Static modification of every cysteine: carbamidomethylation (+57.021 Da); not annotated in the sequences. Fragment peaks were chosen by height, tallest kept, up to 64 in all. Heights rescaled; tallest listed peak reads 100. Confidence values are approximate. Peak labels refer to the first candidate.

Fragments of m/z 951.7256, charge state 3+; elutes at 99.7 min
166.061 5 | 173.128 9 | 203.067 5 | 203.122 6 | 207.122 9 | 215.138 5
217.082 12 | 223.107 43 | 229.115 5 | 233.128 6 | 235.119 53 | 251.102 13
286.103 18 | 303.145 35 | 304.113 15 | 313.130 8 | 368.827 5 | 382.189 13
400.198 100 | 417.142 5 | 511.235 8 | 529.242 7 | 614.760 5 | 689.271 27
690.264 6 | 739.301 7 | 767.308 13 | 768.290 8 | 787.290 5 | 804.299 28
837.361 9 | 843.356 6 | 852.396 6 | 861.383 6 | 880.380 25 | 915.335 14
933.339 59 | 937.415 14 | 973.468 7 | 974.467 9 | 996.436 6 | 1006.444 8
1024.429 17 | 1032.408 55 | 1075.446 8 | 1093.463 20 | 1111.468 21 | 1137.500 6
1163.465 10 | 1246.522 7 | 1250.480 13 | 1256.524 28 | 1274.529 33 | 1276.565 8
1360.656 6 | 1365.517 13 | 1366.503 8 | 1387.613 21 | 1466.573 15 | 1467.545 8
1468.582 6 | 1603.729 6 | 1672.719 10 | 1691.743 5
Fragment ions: 400.20 -> y3; 933.34 -> y7; 1032.41 -> y8; 235.12 -> PH internal; 223.11 -> a2; 303.15 -> y2; 1274.53 -> b11; 1256.52 -> b11-H2O; 804.30 -> y6; 689.27 -> y5; 880.38 -> b7; 1387.61 -> b12; 1111.47 -> b10; 1093.46 -> b10-H2O; 286.10 -> TDS-H2O internal; 1024.43 -> b9; 1466.57 -> y12; 304.11 -> TDS internal; 915.34 -> y7-H2O; 937.42 -> b8; 382.19 -> y3-H2O; 251.10 -> b2; 1250.48 -> y10; 1365.52 -> y11; 767.31 -> b6; 217.08 -> ES internal; 1672.72 -> b15-H2O; 207.12 -> PH-CO internal; 511.24 -> y4-H2O; 529.24 -> y4; 739.30 -> a6; 996.44 -> a9; 215.14 -> IT internal; 203.07 -> DS internal
Likeliest peptide: SYYESHLGSSYITDSMVEDCEPHF
Chance of being right: 99%
Calculated mass: 2852.1582 Da | Precursor mass error: -1.1 ppm | Protein: Glycerophosphodiester phosphodiesterase 1 (GDE1, Q9NZC3) | Protein positions: 308-331 | Protein's organism: Homo sapiens | Measured neutral mass: 2852.155 Da

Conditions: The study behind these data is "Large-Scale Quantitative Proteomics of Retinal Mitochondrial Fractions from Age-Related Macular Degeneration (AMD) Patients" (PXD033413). Taxonomy: Homo sapiens. The digest was prepared with trypsin. The mass spectrometer used for acquisition was Orbitrap Fusion Lumos.